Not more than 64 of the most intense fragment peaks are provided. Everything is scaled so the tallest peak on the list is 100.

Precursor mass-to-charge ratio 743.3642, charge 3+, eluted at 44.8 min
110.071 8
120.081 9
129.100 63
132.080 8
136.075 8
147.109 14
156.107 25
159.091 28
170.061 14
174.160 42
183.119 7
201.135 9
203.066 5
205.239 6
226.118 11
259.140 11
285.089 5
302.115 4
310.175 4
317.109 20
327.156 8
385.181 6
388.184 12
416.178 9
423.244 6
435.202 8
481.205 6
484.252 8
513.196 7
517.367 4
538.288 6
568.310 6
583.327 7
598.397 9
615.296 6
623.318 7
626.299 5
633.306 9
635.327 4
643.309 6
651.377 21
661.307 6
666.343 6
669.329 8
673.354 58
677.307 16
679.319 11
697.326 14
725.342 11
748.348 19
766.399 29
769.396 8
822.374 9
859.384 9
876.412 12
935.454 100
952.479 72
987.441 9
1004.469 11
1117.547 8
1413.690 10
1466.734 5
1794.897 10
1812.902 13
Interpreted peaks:
y6 677.307
y7 +A 748.348
y8 +Q 876.412
y9 +Q 1004.469
y10 +L 1117.547
y11^2 +Q 623.318
y16 1812.902
b2 +SD 203.066
b3 +N 317.109
b4 +V 416.178
y8-17 859.384
y9-17 987.441
y16-18 1794.897
a4 388.184
Likeliest peptide: SDNVPQTLQQLQQAASNEEK (fairly confident)
Mods: none | Intensity explained: 18% | Backbone bonds with an ion: 9 of 19 | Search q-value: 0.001 | Residues the ladder does not order: S1-D2, P5-Q9, A15-K20

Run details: Digestion enzyme: trypsin.